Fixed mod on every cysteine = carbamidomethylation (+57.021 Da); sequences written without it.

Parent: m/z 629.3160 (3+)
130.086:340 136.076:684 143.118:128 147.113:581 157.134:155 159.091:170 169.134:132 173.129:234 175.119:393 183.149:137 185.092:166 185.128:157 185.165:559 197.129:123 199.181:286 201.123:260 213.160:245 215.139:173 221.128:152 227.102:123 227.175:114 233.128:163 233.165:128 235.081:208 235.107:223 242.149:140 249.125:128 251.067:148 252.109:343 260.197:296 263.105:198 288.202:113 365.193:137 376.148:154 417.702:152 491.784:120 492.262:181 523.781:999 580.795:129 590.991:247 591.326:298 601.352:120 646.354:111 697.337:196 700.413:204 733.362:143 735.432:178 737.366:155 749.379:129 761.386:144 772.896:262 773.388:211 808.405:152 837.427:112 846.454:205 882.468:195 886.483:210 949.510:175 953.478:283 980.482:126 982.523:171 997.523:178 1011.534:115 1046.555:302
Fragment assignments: 130.086 is y1-NH3+ | 147.113 is y1+ | 235.081 is b2-NH3+ | 252.109 is b2+ | 260.197 is y2+ | 365.193 is b3+ | 417.702 is b7++ | 697.337 is b6+ | 761.386 is y13++ | 953.478 is y8+
Peptide: NHIFGQHVANFMTELK
How sure: 90%
Next best: none found
Modified residues: none
Calculated mass: 1884.9305 Da
Mass error: -2.3 ppm
Intensity explained: 19%
Bond coverage: 7 of 15
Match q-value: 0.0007
Observed mass: 1884.926 Da
Order taken from the database: N1-H2, F4-Q6, A9-E14

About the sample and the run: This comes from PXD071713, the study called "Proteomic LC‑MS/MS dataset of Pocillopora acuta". Species: Pocillopora acuta. Sample conditions: material: whole larvae (pool of 10); time: stage 4 settler. Proteolysis was carried out with trypsin. Fragmentation by HCD; spectra measured on Q Exactive HF.